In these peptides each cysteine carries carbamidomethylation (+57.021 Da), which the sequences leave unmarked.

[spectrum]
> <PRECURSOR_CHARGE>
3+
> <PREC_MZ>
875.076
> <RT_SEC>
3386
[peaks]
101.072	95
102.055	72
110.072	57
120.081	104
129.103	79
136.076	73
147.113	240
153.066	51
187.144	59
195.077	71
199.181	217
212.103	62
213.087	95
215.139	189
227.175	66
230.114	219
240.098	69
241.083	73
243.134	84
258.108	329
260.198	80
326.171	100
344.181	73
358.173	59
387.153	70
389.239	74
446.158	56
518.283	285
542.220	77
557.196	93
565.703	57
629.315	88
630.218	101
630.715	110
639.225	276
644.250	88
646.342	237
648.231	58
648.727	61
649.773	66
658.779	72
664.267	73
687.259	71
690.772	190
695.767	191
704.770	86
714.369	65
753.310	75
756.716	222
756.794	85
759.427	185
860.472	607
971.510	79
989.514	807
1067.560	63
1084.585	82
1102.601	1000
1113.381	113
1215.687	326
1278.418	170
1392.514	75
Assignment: QESTTDHM[+15.9949]DSM[+15.9949]LLLETLQEELK (confidence 0.99)
PTMs: oxidation on M8 and oxidation on M11 | Theoretical neutral mass: 2622.2041 Da | Cleavages seen: 12 of 21 | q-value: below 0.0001 | Taxon: Homo sapiens | Measured neutral mass: 2622.206 Da | Order taken from the database: Q1-E2, S3-M11
Assigned peaks: 101.072: a1, 102.055: imm. E, 110.072: imm. H, 129.103: y1-H2O, 147.113: y1, 187.144: TL-CO internal, 199.181: LL-CO internal, 215.139: TL internal, 227.175: LL internal, 230.114: a2, 240.098: b2-H2O, 241.083: b2-NH3, 243.134: LE internal, 258.108: b2, 260.198: y2, 326.171: LET-H2O internal, 344.181: LET internal, 387.153: QEE internal, 389.239: y3, 518.283: y4, 565.703: b10-H2O++, 629.315: y5-NH3, 639.225: b11-H2O++, 644.250: b6-H2O, 646.342: y5, 648.231: b11++, 648.727: b11++ isotope, 695.767: b12-H2O++, 704.770: b12++, 759.427: y6, 860.472: y7, 971.510: y8-H2O, 989.514: y8, 1084.585: y9-H2O, 1102.601: y9, 1215.687: y10, 1278.418: b11-NH3

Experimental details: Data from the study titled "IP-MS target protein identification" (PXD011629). Sample details: material: SDS-PAGE gel band of immunoprecipitate; treatment: immunoprecipitation with monoclonal antibody; extract: antibody pull-down, in-gel digest. Cleaved with trypsin. Fragment ions were generated by HCD.